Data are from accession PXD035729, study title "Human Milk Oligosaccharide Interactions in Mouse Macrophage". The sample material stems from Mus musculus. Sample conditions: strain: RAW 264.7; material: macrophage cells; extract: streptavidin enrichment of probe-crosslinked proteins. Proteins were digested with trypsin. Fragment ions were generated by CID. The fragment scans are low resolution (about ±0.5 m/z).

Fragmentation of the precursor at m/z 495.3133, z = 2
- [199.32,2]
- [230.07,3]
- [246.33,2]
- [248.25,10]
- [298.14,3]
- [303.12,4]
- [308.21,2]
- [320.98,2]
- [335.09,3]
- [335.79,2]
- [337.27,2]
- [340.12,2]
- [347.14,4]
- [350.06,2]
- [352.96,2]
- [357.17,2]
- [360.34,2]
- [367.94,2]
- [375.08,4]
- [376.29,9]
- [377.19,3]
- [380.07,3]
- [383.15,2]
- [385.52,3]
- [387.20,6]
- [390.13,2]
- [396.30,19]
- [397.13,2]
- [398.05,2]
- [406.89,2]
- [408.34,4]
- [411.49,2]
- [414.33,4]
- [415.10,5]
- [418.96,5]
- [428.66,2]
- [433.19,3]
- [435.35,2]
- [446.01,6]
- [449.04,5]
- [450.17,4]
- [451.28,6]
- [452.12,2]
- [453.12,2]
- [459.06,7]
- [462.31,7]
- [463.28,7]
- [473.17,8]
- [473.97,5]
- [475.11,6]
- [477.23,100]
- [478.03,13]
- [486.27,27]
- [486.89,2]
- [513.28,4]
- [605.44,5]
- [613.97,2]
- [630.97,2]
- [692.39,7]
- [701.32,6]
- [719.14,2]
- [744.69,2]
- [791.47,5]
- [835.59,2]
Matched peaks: 376.29 [y1 +K[TMT6plex]] | 477.23 [y2 +T] | 605.44 [y3 +Q] | 692.39 [y4 +S] | 791.47 [y5 +V] | 396.30 [y5(2+)] | 298.14 [b3 +VVV] | 513.28 [b5 +SQ] | 486.27 [prec-H2O(2+)] | 377.19 [y1+i] | 478.03 [y2+i]
Best candidate: VVVSQTK[TMT6plex] (98%)
Elemental formula: C41[13C]4H81N10[15N]O13
Calculated monoisotopic mass: 988.6120 Da
Bonds covered: 5 of 6
From protein: Nucleolin (Ncl, P09405)
Protein positions: 64-70
Neutral mass: 988.612 Da
Residues the ladder does not order: none